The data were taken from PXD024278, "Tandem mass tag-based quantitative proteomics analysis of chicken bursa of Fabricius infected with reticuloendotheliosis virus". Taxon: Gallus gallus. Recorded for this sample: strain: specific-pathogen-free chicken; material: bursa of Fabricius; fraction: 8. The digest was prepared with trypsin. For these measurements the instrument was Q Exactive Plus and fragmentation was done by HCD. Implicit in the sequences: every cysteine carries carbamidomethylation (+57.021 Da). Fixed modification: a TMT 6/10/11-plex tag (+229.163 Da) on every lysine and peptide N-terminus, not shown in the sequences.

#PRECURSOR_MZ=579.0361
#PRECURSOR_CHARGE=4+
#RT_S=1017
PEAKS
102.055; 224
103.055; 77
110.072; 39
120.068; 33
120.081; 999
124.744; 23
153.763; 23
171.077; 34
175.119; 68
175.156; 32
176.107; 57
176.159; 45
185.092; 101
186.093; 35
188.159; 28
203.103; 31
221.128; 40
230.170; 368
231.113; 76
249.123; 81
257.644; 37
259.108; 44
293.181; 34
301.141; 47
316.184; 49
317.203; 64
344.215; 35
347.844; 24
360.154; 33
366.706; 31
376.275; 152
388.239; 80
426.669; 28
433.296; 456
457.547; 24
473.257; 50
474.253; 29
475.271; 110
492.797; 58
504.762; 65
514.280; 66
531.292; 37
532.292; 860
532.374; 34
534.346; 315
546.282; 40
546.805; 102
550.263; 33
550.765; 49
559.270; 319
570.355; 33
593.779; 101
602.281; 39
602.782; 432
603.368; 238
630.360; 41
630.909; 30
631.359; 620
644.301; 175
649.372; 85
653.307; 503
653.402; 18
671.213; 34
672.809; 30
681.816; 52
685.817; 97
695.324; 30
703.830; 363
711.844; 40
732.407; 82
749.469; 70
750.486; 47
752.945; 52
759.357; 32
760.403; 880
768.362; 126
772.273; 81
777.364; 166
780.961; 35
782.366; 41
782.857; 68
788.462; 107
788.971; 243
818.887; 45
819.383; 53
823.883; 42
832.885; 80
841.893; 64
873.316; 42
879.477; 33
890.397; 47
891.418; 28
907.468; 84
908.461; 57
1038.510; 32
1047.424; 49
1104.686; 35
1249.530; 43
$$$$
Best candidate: unknown
Measured neutral mass: 2312.115 Da